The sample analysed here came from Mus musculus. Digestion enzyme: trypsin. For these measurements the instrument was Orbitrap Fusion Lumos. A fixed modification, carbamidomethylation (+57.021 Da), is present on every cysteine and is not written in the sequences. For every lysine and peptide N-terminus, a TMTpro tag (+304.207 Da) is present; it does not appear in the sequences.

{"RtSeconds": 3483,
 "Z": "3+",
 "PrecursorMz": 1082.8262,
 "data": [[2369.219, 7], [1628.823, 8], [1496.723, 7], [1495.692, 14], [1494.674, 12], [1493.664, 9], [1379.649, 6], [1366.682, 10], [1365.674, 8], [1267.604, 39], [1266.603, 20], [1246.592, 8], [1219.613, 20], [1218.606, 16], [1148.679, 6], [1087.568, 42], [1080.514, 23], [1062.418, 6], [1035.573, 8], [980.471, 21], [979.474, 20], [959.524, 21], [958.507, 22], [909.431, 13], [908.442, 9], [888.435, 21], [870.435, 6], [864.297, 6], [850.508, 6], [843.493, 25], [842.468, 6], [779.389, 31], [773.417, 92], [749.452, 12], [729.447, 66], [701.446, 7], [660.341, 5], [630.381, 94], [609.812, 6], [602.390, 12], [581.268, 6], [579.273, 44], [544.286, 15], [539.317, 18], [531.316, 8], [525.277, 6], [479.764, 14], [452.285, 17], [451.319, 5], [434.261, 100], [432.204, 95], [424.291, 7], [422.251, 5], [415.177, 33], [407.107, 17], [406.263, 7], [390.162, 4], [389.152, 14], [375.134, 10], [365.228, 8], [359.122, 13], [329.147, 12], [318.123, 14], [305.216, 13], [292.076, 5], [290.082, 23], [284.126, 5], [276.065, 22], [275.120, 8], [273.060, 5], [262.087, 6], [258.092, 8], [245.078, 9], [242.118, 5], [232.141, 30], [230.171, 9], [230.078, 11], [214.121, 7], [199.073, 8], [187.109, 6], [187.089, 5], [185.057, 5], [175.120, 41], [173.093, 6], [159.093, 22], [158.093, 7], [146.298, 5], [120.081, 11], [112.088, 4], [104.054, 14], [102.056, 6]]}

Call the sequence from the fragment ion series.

The precursor at m/z 1082.8262, charge 3+, has a neutral mass of 3245.457 Da.

Here is the y series, read from the C-terminus and starting from water plus a proton (19.018):
y1 175.120: +156.102 = R
y3 432.204: +257.084 = a mass that would fit C(+57.02) + P, or E + Q
y4 579.273: +147.069 = F
y6 779.389: +200.116 = a mass that would fit L/I + S, or T + V
y7 908.442: +129.053 = E
y8 979.474: +71.032 = A
y9 1080.514: +101.040 = T
y10 1266.603: +186.089 = W
y11 1365.674: +99.071 = V
From the last y ion up to MH+: 1880.79 = a gap that this step does not resolve

Here is the b series, read from the N-terminus and starting from a proton (1.007):
b1 434.261: +433.254 = E with the terminal +304.21
b2 531.316: +97.055 = P
b3 630.381: +99.065 = V
b4 729.447: +99.066 = V
b5 843.493: +114.046 = N
b6 958.507: +115.014 = D
b7 1087.568: +129.061 = E
b8 1218.606: +131.038 = M
b10 1493.664: +275.058 = a mass that would fit C(+57.02) + D

b 1493.664 plus y 1365.674 differs from the neutral mass plus two protons by 388.13 = a gap that this step does not resolve

Sequence with mass gaps: EPVVNDEM[gap 275.058][gap 388.13]VWTAE[gap 200.116]F[gap 257.084]R.

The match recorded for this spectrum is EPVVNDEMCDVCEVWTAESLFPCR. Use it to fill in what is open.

- C(cam)D: calculated 275.058, observed 275.058
- VC(cam)E: calculated 388.142, observed 388.13
- SL: calculated 200.116, observed 200.116
- PC(cam): calculated 257.083, observed 257.084
Total: 3245.446 Da calculated, 3245.457 Da from the precursor.

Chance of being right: 99%
Fragment ions:
175.120 y1+
432.204 y3+
579.273 y4+
779.389 y6+
908.442 y7+
979.474 y8+
1080.514 y9+
1266.603 y10+
1365.674 y11+
434.261 b1+
531.316 b2+
630.381 b3+
729.447 b4+
843.493 b5+
958.507 b6+
1087.568 b7+
1218.606 b8+
1493.664 b10+
158.093 y1-NH3+
318.123 y2-NH3+
415.177 y3-NH3+
406.263 a1+
602.390 a3+
173.093 internal-TA
214.121 internal-VN
230.078 internal-ND
245.078 internal-DE
258.092 internal-PC
262.087 internal-CE-CO
276.065 internal-CD
290.082 internal-CE
329.147 internal-VND
359.122 internal-NDE
375.134 internal-CDV
389.152 internal-VCE
407.107 internal-MCD
102.056 imm. E
104.054 imm. M
112.088 imm. R-NH3
120.081 imm. F
159.093 imm. W
305.216 tag ion
980.471 y8+ isotope
1219.613 b8+ isotope
1366.682 y11+ isotope
1494.674 b10+ isotope